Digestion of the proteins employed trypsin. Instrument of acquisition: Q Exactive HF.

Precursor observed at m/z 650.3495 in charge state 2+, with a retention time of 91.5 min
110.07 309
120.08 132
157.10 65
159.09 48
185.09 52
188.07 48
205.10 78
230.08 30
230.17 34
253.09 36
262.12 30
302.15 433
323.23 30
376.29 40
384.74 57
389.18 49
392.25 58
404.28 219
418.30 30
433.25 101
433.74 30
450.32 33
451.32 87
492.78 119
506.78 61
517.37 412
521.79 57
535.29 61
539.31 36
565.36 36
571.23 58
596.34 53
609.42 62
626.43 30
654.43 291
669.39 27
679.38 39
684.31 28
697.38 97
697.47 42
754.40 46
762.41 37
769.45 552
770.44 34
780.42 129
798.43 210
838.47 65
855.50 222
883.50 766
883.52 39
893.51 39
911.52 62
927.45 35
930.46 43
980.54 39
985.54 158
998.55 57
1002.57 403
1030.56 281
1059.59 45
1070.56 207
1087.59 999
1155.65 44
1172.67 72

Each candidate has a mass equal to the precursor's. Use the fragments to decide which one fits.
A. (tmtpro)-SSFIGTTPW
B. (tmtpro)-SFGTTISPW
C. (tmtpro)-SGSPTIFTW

B, sequence (tmtpro)-SFGTTISPW. Compare the matched b and y ions: 4 for A, 10 for B and 2 for C.

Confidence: secure, 99%
Annotation:
302.15,y2
798.43,b5
120.08,Imm-F
780.42,b5-H2O
697.38,b4
205.10,y1
911.52,b6
392.25,b1
998.55,b7
596.34,b3
389.18,y3
159.09,Imm-W
679.38,b4-H2O
893.51,b6-H2O
980.54,b7-H2O
883.52,a6
539.31,b2
770.44,a5
669.39,a4